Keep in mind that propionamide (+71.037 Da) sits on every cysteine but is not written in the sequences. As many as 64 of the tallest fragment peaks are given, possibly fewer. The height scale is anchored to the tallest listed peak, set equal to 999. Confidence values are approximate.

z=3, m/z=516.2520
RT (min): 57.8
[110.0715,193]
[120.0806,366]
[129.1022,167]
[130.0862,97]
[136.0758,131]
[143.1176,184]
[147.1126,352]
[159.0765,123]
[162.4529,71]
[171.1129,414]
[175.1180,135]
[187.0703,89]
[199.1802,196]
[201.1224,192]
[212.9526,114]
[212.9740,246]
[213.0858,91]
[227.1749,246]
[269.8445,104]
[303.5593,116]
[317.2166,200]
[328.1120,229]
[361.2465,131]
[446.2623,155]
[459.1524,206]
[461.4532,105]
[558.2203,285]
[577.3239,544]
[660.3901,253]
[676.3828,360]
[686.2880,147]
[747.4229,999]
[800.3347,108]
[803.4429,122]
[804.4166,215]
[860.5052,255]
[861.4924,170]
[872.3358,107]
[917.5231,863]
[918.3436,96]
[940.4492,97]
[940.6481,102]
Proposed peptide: DPDMVQNAVSETIK (very strong)
Theoretical neutral mass: 1545.7345 Da; Intensity explained: 40%; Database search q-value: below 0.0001; From protein: 2,4-dienoyl-CoA reductase [(3E)-enoyl-CoA-producing], mitochondrial (DECR1, A0A3Q1LNW7); Organism: Bos taurus; Measured neutral mass: 1545.734 Da
Peak annotations:
  747.4229 y7
  577.3239 y5
  676.3828 y6
  147.1126 y1
  558.2203 b5
  328.1120 b3
  459.1524 b4
  129.1022 y1-18
  686.2880 b6
  361.2465 y3
  800.3347 b7
  130.0862 y1-17
  213.0858 b2

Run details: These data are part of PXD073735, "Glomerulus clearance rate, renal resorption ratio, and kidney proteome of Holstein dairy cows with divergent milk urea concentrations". Species: Bos taurus. Experimental condition: strain: German Holstein; material: kidney cortex and medulla; medium: total mixed ration, 15% crude protein. Peptides were generated by digestion with trypsin. The data come from Q Exactive HF.